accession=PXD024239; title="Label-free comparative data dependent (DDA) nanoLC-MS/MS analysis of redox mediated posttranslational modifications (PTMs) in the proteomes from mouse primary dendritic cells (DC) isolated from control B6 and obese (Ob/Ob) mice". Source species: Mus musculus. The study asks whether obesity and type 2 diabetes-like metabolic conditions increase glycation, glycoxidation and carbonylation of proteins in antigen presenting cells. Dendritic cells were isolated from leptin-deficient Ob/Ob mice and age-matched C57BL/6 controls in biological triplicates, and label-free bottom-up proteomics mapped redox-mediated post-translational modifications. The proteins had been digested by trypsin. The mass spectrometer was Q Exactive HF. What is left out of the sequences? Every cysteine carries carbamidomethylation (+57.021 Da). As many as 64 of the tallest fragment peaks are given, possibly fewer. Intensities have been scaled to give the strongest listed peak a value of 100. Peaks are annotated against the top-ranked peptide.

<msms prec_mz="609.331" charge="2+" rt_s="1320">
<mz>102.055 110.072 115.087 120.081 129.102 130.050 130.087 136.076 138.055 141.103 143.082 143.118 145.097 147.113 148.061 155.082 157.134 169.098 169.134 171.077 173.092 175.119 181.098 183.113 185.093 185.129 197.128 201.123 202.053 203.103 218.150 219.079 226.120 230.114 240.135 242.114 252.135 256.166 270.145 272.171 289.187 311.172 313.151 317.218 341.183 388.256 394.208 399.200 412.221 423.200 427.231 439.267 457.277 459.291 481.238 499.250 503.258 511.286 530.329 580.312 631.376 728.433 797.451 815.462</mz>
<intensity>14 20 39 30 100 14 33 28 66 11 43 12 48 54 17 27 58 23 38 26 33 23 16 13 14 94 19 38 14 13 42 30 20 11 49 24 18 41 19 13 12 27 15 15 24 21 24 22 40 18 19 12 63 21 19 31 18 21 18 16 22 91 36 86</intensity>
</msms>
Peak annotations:
* 129.102 = y1-H2O
* 185.129 = b2
* 728.433 = y8
* 815.462 = y9
* 157.134 = a2
* 147.113 = y1
* 218.150 = y2
* 256.166 = b3
* 412.221 = internal PTAAA
* 201.123 = y2-NH3
* 797.451 = y9-H2O
* 130.087 = y1-NH3
* 341.183 = internal PTAA
* 631.376 = y7
* 459.291 = y5
* 388.256 = y4
* 511.286 = internal PTAAAV
* 270.145 = internal PTA
* 530.329 = y6
* 252.135 = internal PTA-H2O
* 317.218 = y3
Shortlist:
1. LAAM[+15.9949]SPTAAAVAK [99%]
Modified residues: oxidation on M4
Theoretical neutral mass: 1216.6486 Da
Matched intensity: 46%
Bond coverage: 11 of 12
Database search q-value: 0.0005
Protein's organism: Mus musculus
Specificity: one end was not made by the enzyme
Order taken from the database: L1-A2